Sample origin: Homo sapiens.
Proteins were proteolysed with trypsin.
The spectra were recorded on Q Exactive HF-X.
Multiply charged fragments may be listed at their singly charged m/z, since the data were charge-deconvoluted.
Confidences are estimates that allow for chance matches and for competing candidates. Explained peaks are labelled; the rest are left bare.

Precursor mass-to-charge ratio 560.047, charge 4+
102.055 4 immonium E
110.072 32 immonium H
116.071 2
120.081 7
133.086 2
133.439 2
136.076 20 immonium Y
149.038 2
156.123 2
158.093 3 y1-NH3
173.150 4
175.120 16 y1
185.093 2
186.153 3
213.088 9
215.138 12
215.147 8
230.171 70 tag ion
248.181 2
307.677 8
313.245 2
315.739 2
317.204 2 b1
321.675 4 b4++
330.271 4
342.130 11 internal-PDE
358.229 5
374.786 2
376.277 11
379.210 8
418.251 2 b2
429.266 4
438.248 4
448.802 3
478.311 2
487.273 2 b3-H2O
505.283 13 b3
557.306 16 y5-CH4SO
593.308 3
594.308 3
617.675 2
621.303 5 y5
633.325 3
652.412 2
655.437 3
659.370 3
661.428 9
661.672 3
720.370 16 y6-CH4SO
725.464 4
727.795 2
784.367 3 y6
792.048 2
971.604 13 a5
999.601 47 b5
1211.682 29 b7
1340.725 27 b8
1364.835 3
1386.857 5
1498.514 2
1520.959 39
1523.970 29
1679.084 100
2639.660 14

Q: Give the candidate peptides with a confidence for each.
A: (tmt)-STSHK(tmt)PDEIYGM(ox)IER (prob. 99%)

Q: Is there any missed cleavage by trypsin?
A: No missed sites.

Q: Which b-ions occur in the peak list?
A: b1, b2, b3, b4, b5, b7 and b8.

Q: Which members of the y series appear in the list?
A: y1, y5 and y6.